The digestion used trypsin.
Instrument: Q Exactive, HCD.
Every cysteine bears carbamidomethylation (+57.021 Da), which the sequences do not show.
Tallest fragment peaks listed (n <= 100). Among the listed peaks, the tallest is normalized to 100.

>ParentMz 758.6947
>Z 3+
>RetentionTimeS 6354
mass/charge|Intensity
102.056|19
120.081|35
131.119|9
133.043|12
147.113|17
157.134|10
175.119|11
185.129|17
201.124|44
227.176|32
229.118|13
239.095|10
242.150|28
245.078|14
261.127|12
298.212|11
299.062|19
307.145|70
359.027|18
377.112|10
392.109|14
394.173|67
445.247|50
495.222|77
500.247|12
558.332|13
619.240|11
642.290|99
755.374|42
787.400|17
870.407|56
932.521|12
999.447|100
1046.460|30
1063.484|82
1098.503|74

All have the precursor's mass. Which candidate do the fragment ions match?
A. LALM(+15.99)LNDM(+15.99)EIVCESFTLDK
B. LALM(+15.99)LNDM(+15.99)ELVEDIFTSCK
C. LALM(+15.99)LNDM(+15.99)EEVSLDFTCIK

The answer is B. In terms of matched b and y ions, the counts are 9 for A, 15 for B and 7 for C.

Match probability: 99%
Fragment assignments:
| m/z | ion |
|---|---|
| 102.056 | immonium E |
| 120.081 | immonium F |
| 133.043 | immonium C(cam) |
| 147.113 | y1 |
| 157.134 | a2 |
| 185.129 | b2 |
| 201.124 | internal VE-CO |
| 229.118 | internal VE |
| 245.078 | internal ED |
| 261.127 | internal LM(+15.99) |
| 298.212 | b3 |
| 307.145 | y2 |
| 377.112 | internal NDM(+15.99) |
| 392.109 | internal DM(+15.99)E |
| 394.173 | y3 |
| 445.247 | b4 |
| 495.222 | y4 |
| 558.332 | b5 |
| 642.290 | y5 |
| 755.374 | y6 |
| 787.400 | b7 |
| 870.407 | y7 |
| 999.447 | y8 |
| 1046.460 | b9-NH3 |
| 1063.484 | b9 |
| 1098.503 | y9 |